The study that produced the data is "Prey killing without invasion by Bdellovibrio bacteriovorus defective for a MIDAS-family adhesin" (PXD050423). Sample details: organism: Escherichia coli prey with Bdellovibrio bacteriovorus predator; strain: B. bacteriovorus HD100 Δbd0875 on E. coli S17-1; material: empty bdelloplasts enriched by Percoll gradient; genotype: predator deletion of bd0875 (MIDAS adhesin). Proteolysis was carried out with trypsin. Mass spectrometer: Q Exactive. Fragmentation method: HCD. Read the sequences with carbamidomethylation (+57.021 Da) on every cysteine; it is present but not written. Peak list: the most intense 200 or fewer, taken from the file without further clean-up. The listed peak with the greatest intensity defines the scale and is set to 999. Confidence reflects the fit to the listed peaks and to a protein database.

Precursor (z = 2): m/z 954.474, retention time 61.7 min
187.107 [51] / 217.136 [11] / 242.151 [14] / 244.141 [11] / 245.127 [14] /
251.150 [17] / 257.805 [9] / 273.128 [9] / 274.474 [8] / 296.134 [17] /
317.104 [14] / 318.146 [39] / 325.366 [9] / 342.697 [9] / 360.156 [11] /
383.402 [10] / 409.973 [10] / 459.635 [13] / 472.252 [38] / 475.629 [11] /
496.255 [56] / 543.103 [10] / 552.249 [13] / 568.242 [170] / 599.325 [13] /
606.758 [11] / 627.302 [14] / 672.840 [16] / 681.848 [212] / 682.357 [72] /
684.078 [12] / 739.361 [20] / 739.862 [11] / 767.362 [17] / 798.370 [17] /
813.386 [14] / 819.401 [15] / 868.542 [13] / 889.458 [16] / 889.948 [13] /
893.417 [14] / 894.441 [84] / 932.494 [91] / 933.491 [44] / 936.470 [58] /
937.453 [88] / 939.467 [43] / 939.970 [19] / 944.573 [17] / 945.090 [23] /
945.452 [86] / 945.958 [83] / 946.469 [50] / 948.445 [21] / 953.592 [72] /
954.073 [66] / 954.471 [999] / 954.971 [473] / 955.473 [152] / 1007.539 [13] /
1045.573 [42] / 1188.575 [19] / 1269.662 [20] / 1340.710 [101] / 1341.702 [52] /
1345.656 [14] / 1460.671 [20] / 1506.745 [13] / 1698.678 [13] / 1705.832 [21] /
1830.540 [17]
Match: SVMIDASHLPFAQNISR + a sodium ion in place of a proton (+21.982 Da) (site open) (0.90)
Fragment ions: y8 at 932.494 | y9 at 1045.573 | y11 at 1269.662 | y12 at 1340.710 | y13^2 at 739.361 | b2 at 187.107 | b3 at 318.146 | b5 at 568.242 | b14^2 at 767.362 | y2-18 at 244.141 | y2-17 at 245.127 | y4-17 at 472.252 | y5-18 at 599.325 | y13-17 at 1460.671 | precursor-18^2 at 945.452 | precursor^2 at 954.471 | int HL at 251.150 | int ASH at 296.134 | y13^2+i at 739.862 | y8+i at 933.491 | precursor-18^2+i at 945.958 | precursor^2+i at 954.971 | precursor^2+2i at 955.473 | y12+i at 1341.702